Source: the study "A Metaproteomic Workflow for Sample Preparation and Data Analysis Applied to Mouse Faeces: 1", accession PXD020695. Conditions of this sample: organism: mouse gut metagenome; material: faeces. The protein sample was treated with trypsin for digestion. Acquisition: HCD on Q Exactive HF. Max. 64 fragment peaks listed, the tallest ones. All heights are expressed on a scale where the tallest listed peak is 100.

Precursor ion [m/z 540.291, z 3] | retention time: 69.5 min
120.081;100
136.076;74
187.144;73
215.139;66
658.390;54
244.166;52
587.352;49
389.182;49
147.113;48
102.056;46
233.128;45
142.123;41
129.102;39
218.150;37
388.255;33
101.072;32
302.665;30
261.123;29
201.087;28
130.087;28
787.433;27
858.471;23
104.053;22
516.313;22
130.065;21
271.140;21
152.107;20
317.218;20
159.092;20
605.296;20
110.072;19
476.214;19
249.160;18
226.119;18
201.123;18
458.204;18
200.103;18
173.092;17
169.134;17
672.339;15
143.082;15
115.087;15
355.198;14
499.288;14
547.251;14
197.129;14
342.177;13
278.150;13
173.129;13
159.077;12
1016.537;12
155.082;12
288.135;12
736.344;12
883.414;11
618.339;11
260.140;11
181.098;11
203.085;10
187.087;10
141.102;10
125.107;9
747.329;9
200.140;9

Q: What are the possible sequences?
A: LTPYQSAAEAAQAVAK
Conf.: 90%

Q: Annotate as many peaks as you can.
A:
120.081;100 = none
136.076;74 = immonium Y
187.144;73 = a2
215.139;66 = b2
658.390;54 = y7
244.166;52 = none
587.352;49 = y6
389.182;49 = internal PYQ
147.113;48 = y1
102.056;46 = immonium E
233.128;45 = none
142.123;41 = none
129.102;39 = y1-H2O
218.150;37 = y2
388.255;33 = y4
101.072;32 = immonium Q
302.665;30 = none
261.123;29 = none
201.087;28 = none
130.087;28 = y1-NH3
787.433;27 = y8
858.471;23 = y9
104.053;22 = none
516.313;22 = y5
130.065;21 = none
271.140;21 = internal AAQ
152.107;20 = none
317.218;20 = y3
159.092;20 = none
605.296;20 = none
110.072;19 = none
476.214;19 = internal PYQS
249.160;18 = none
226.119;18 = none
201.123;18 = y2-NH3
458.204;18 = none
200.103;18 = none
173.092;17 = none
169.134;17 = none
672.339;15 = b6-H2O
143.082;15 = none
115.087;15 = none
355.198;14 = none
499.288;14 = y5-NH3
547.251;14 = internal PYQSA
197.129;14 = b2-H2O
342.177;13 = internal AAQA
278.150;13 = none
173.129;13 = none
159.077;12 = none
1016.537;12 = y11
155.082;12 = none
288.135;12 = none
736.344;12 = none
883.414;11 = none
618.339;11 = none
260.140;11 = none
181.098;11 = none
203.085;10 = none
187.087;10 = none
141.102;10 = none
125.107;9 = none
747.329;9 = none
200.140;9 = y2-H2O

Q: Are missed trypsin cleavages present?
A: No missed sites.

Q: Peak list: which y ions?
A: y1, y2, y3, y4, y5, y6, y7, y8, y9 and y11.

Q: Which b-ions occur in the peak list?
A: b2.